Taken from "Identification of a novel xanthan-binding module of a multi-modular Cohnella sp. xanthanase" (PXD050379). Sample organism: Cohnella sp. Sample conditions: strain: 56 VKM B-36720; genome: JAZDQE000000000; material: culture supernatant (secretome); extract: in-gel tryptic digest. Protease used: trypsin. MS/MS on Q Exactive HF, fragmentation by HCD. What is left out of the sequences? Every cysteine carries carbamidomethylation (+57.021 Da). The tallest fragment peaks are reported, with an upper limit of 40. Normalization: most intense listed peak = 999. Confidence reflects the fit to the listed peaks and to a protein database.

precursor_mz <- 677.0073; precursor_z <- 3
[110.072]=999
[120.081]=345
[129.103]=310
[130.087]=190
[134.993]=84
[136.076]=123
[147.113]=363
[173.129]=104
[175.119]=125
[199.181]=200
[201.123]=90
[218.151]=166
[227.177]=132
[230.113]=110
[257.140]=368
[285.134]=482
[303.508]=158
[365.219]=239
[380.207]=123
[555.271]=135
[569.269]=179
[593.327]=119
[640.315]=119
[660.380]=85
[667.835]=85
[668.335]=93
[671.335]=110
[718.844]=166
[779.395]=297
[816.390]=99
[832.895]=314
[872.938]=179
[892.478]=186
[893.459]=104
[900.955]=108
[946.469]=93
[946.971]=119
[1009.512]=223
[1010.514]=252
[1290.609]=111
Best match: HFLNQVCTHIADIDFAK
Certainty: secure
Other contenders: nothing close
Modified residues: only the fixed ones
Elemental formula: C91H137N25O26S
Matched intensity: 73%
Cleavages seen: 11 of 16
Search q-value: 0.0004
From protein: ATP-binding cassette domain-containing protein (KB449_04080, A0ABT6TBA8)
Measured neutral mass: 2028.000 Da
Ion assignments:
immonium H: 110.072
immonium F: 120.081
y(1)-H2O: 129.103
y(1)-NH3: 130.087
y(1): 147.113
y(2)-NH3: 201.123
y(2): 218.151
a(2): 257.140
b(2): 285.134
y(3): 365.219
b(3)-H2O: 380.207
b(9) 2+: 569.269
y(5): 593.327
b(5): 640.315
prec-NH3 3+: 671.335
b(12) 2+: 718.844
y(7): 779.395
y(14) 2+: 816.390
b(14) 2+: 832.895
y(15) 2+: 872.938
y(8): 892.478
y(16) 2+: 946.469
y(16) 2+ 13C: 946.971
y(11): 1290.609